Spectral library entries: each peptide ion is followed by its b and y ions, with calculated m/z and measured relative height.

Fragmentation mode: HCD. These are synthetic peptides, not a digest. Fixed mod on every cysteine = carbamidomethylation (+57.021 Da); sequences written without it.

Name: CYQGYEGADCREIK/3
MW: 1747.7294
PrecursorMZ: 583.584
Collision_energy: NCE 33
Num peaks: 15
147.113 57 y1
260.197 28 y2
324.101 31 b2
353.189 16 y5 2+
452.160 14 b3
474.732 39 y8 2+
539.253 34 y9 2+
620.785 16 y10 2+
649.296 100 y11 2+
713.325 54 y12 2+
794.857 16 y13 2+
820.398 15 y6
891.435 14 y7
948.457 24 y8
1077.499 7 y9

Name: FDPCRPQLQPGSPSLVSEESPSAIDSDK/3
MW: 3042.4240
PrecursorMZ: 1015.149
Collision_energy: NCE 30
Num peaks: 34
147.113 7 y1
262.140 2 y2
263.103 8 b2
349.172 10 y3
464.199 26 y4
571.774 14 b9 2+
577.283 15 y5
648.320 4 y6
648.811 3 b11 2+
676.287 12 b5
692.327 25 b12 2+
735.352 4 y7
784.370 10 b14 2+
830.899 31 y16 2+
832.405 78 y8
840.912 11 b15 2+
874.415 4 y17 2+
890.446 13 b16 2+
901.398 13 b7
919.437 51 y9
951.452 61 y19 2+
998.483 4 b18 2+
1014.483 18 b8
1048.479 35 y10
1142.541 99 b9
1177.522 22 y11
1264.554 100 y12
1296.615 8 b11
1363.622 34 y13
1383.647 32 b12
1391.172 6 y26 2+
1391.653 10 b26 2+
1476.706 9 y14
1660.791 11 y16

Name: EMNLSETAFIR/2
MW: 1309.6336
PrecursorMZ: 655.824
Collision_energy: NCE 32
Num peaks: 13
175.119 13 y1
261.090 12 b2
288.203 8 y2
375.133 17 b3
412.219 1 y7 2+
435.271 8 y3
488.217 2 b4
506.309 11 y4
607.356 27 y5
736.399 31 y6
823.431 100 y7
936.515 21 y8
1050.558 29 y9

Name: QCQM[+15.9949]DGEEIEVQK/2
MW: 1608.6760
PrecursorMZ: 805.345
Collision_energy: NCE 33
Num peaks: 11
147.113 65 y1
275.171 69 y2
289.096 83 b2
374.240 61 y3
417.155 16 b3
503.282 100 y4
616.366 45 y5
745.409 27 y6
931.473 49 y8
1046.500 63 y9
1193.535 47 y10

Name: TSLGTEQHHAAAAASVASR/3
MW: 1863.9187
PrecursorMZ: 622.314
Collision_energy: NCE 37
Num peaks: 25
175.119 26 y1
189.087 45 b2
262.151 6 y2
333.188 13 y3
432.257 8 y4
506.270 16 y11 2+
519.289 26 y5
531.752 5 b10 2+
567.270 3 b11 2+
574.800 21 y12 2+
590.326 27 y6
602.789 4 b12 2+
638.307 8 b13 2+
638.829 7 y13 2+
661.363 33 y7
703.350 8 y14 2+
732.400 41 y8
753.874 12 y15 2+
782.385 73 y16 2+
803.437 70 y9
838.927 28 y17 2+
874.474 100 y10
882.443 10 y18 2+
1011.533 75 y11
1148.592 14 y12

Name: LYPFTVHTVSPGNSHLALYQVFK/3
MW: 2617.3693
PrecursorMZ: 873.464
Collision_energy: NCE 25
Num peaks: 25
147.113 6 y1
277.155 22 b2
294.181 13 y2
684.372 5 y5
737.396 32 y13 2+
780.912 31 y14 2+
797.456 8 y6
819.407 19 b15 2+
830.446 25 y15 2+
858.451 8 b7
868.493 30 y7
875.949 23 b16 2+
880.970 38 y16 2+
911.468 19 b17 2+
949.500 83 y17 2+
981.577 17 y8
999.034 8 y18 2+
1049.542 18 b19 2+
1049.558 18 y19 2+
1058.567 6 b9
1113.571 14 b20 2+
1123.092 14 y20 2+
1163.105 23 b21 2+
1171.618 100 y21 2+
1560.817 6 y14

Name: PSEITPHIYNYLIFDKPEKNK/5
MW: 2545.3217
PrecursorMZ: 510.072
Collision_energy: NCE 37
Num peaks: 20
147.113 47 y1
185.092 26 b2
261.156 32 y2
314.135 32 b3
372.224 15 y6 2+
381.693 69 b7 2+
389.251 21 y3
427.219 13 b4
438.235 50 b8 2+
503.272 66 y8 2+
519.766 28 b9 2+
559.814 57 y9 2+
576.788 61 b10 2+
615.346 100 y5
616.356 36 y10 2+
625.319 27 b6
658.320 13 b11 2+
743.441 17 y6
762.378 24 b7
858.468 33 y7

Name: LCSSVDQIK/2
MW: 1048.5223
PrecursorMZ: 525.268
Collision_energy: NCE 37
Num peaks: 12
147.113 10 y1
260.197 16 y2
274.122 25 b2
361.154 2 b3
388.255 14 y3
468.726 4 y8 2+
503.282 36 y4
602.351 18 y5
689.383 35 y6
776.415 100 y7
790.340 2 b7
936.445 35 y8

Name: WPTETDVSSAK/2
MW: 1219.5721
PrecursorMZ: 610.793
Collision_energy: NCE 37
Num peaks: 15
147.113 45 y1
218.150 27 y2
284.139 10 b2
305.182 44 y3
385.187 12 b3
392.214 100 y4
491.282 61 y5
514.230 6 b4
517.754 33 y10 2+
606.309 32 y6
707.357 58 y7
730.304 11 b6
836.400 55 y8
937.447 68 y9
1034.500 55 y10

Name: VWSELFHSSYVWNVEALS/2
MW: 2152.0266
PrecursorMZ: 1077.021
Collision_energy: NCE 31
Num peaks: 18
110.071 10 Imm-H
219.134 31 y2
286.155 77 b2
373.187 9 b3
502.230 11 b4
615.314 12 b5
618.788 12 b10 2+
668.322 12 b11 2+
761.362 28 b12 2+
762.382 33 b6
818.383 30 b13 2+
867.917 11 b14 2+
899.441 38 b7
986.473 54 b8
1073.505 23 b9
1236.568 73 b10
1335.637 100 b11
1521.716 25 b12

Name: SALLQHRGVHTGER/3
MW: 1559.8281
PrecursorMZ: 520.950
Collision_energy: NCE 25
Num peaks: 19
159.076 20 b2
175.119 4 y1
272.160 34 b3
300.148 8 y5 2+
361.183 2 y3
385.245 9 b4
432.246 3 b8 2+
456.244 14 y8 2+
462.231 5 y4
481.780 13 b9 2+
524.773 59 y9 2+
550.310 10 b10 2+
588.803 91 y10 2+
599.290 10 y5
645.345 100 y11 2+
693.865 15 b13 2+
701.887 93 y12 2+
737.405 5 y13 2+
962.553 3 b9